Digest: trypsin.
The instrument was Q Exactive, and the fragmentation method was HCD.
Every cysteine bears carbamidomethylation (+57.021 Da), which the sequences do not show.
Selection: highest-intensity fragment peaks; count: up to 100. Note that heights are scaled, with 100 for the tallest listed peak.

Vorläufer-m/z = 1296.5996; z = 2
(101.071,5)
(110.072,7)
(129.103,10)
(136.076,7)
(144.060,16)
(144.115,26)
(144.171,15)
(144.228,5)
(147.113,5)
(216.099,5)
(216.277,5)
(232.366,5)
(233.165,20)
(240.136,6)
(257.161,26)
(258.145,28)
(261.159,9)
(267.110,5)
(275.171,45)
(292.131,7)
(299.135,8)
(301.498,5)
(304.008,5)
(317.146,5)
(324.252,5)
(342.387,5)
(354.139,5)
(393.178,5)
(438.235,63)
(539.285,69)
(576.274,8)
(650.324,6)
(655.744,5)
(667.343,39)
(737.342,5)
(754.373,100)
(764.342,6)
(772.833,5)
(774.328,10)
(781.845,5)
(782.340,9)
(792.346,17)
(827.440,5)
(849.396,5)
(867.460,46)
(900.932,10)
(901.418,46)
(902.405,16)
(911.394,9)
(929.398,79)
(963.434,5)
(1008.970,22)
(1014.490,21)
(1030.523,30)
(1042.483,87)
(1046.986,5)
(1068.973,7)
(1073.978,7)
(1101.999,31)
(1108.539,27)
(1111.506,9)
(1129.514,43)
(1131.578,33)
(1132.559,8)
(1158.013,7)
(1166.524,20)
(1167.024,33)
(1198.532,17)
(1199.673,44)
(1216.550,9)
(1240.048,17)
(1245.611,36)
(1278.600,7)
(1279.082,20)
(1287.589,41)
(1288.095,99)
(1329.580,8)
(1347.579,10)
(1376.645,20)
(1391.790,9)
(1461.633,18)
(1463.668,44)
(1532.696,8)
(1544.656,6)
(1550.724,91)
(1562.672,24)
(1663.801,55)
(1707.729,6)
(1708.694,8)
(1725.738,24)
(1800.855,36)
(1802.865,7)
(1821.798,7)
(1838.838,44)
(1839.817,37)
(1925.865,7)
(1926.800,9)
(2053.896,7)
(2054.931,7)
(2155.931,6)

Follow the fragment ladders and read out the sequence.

The neutral mass is 2591.185 Da for the 2+ precursor at m/z 1296.5996.

y-ion ladder, read starting at the C-terminus, from H2O plus a proton (19.018):
y1 147.113: +128.095 = K
y2 275.171: +128.058 = Q
y3 438.235: +163.064 = Y
y4 539.285: +101.050 = T
y5 667.343: +128.058 = Q
y6 754.373: +87.030 = S
y7 867.460: +113.087 = L/I
y8 1030.523: +163.063 = Y
y9 1131.578: +101.055 = T
y10 1245.611: +114.033 = N
y11 1376.645: +131.034 = M
y12 1463.668: +87.023 = S
y14 1663.801: +200.133 = a gap (could be L/I + S, or T + V, in either order)
y15 1800.855: +137.054 = H
Final y -> MH+: 791.34 = a gap (residues unknown)

b ladder as read from the N-terminus, with a proton (1.007) as the base:
b2 261.159: +260.152 = a gap (could be F + L/I, in either order)
b? 576.274: +315.115 = a gap (could be E + W, in either order)
b? 792.346: +216.072 = a gap (could be D + T, or E + S, in either order)
b? 929.398: +137.052 = H
b? 1042.483: +113.085 = L/I
b? 1129.514: +87.031 = S
b? 1216.550: +87.036 = S
b? 1347.579: +131.029 = M
b? 1461.633: +114.054 = N
b? 1562.672: +101.039 = T
b? 1725.738: +163.066 = Y
b? 1838.838: +113.100 = L/I
b? 1925.865: +87.027 = S

Partial sequence: <260.152><315.115><216.072>HLSSMNTYLSQTYQK. Any L could be I.

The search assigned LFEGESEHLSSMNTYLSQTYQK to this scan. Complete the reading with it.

Gap 260.152 -> LF (260.152)
Gap 315.115 -> EGE (315.107)
Gap 216.072 -> SE (216.075)
The whole peptide comes to 2591.185 Da, against 2591.185 measured.

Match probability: 0.99
Peaks accounted for: 147.11 = y_1, 275.17 = y_2, 438.24 = y_3, 539.29 = y_4, 667.34 = y_5, 754.37 = y_6, 867.46 = y_7, 1030.52 = y_8, 1131.58 = y_9, 1245.61 = y_10, 1376.65 = y_11, 1463.67 = y_12, 1550.72 = y_13, 1663.80 = y_14, 1800.86 = y_15, 900.93 = y_15^2, 1008.97 = y_17^2, 1102.00 = y_19^2, 1166.52 = y_20^2, 1240.05 = y_21^2, 261.16 = b_2, 576.27 = b_5, 792.35 = b_7, 929.40 = b_8, 1042.48 = b_9, 1129.51 = b_10, 1216.55 = b_11, 1347.58 = b_12, 1461.63 = b_13, 1562.67 = b_14, 781.85 = b_14^2, 1725.74 = b_15, 1838.84 = b_16, 1925.87 = b_17, 963.43 = b_17^2, 2053.90 = b_18, 129.10 = y_1-H2O, 257.16 = y_2-H2O, 258.15 = y_2-NH3, 650.32 = y_5-NH3, 737.34 = y_6-NH3, 1532.70 = y_13-H2O, 1158.01 = y_20-NH3^2, 774.33 = b_7-H2O, 911.39 = b_8-H2O, 1111.51 = b_10-H2O, 1198.53 = b_11-H2O, 1329.58 = b_12-H2O, 1544.66 = b_14-H2O, 772.83 = b_14-H2O^2, 1707.73 = b_15-H2O, 1708.69 = b_15-NH3, 1821.80 = b_16-NH3, 1068.97 = b_19-H2O^2, 233.17 = a_2, 764.34 = a_7, 1014.49 = a_9, 1287.59 = prec-H2O^2, 1288.10 = prec-NH3^2, 216.10 = int(NT), 267.11 = int(EH), 292.13 = int(YQ), 299.14 = int(SQT-H2O), 317.15 = int(SQT), 354.14 = int(SEH), 393.18 = int(QTY), 101.07 = Q immonium, 110.07 = H immonium, 136.08 = Y immonium, 782.34 = b_14^2 13C, 1167.02 = y_20^2 13C